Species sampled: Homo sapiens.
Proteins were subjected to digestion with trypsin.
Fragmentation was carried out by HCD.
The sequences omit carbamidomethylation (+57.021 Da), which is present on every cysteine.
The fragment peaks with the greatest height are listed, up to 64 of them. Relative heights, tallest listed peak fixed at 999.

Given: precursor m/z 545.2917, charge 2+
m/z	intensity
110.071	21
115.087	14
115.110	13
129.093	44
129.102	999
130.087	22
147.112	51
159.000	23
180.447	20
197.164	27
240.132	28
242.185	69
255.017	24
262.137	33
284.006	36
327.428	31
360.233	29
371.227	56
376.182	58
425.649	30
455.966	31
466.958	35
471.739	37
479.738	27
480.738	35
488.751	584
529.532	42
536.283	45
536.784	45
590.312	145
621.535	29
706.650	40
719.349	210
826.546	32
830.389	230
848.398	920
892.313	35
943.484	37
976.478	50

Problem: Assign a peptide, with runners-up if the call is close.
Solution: IKEETLNDK (high, 99%)

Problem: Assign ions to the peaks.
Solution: 129.102: y1-H2O | 848.398: y7 | 488.751: y8^2 | 830.389: y7-H2O | 719.349: y6 | 590.312: y5 | 242.185: b2 | 376.182: y3 | 371.227: b3 | 147.112: y1 | 976.478: y8 | 536.784: precursor-NH3^2 | 536.283: precursor-H2O^2 | 262.137: y2 | 479.738: y8-H2O^2 | 130.087: y1-NH3

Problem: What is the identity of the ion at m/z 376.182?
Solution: m/z 376.182, ion y3, the last 3 residues (NDK), charge 1+.

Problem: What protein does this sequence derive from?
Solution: Polyprenol dehydrogenase (DHRSX, Q8N5I4), residues 87 to 95.

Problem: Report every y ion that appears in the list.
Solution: y1, y2, y3, y5, y6, y7 and y8.

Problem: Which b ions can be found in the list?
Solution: b2 and b3.